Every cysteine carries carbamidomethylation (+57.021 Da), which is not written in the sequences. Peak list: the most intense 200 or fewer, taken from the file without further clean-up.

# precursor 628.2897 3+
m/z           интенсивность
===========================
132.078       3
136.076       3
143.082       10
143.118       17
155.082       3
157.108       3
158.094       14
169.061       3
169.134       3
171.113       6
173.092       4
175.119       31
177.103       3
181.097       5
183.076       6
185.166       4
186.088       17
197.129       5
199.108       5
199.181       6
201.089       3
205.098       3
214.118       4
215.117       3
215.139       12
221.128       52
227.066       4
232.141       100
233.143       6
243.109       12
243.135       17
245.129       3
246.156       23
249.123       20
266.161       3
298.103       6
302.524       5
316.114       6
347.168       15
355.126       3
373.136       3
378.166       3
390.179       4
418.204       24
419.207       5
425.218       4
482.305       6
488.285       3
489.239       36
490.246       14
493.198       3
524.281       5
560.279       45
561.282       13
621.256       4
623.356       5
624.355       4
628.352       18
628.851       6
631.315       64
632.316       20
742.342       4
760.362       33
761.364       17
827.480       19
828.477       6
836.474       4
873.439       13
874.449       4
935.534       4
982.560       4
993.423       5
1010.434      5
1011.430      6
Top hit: TFEDQFGGQLEAAAADGR
Match confidence: very high
Not ruled out: none close
PTMs: none | Error: -1.1 ppm | Share of listed intensity explained: 75% | Cleavages seen: 13 of 17 | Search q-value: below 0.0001 | Neutral mass: 1881.847 Da | Order not fixed by the main ion series: T1-F2, F6-Q9
Ion assignments:
143.082 int AA
157.108 y1-18
158.094 y1-17
175.119 y1
177.103 int FG-28
186.088 int GQ
201.089 y4-17^2
205.098 int FG
214.118 int AAA
215.117 y2-17
215.139 int LE-28
221.128 a2
232.141 y2
233.143 y2+i
243.109 int GGQ
243.135 int LE
245.129 y5^2
249.123 b2
347.168 y3
355.126 int EDQ-18
373.136 int EDQ
378.166 b3
390.179 int QFGG
418.204 y4
419.207 y4+i
489.239 y5
490.246 y5+i
493.198 b4
560.279 y6
561.282 y6+i
621.256 b5
631.315 y7
632.316 y7+i
742.342 y8-18
760.362 y8
761.364 y8+i
873.439 y9
874.449 y9+i
1010.434 b9
1011.430 b9+i

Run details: Sample origin: Microbacterium sp. Experimental condition: strain: HG3. Digestion enzyme: trypsin. Data acquired on Q Exactive HF.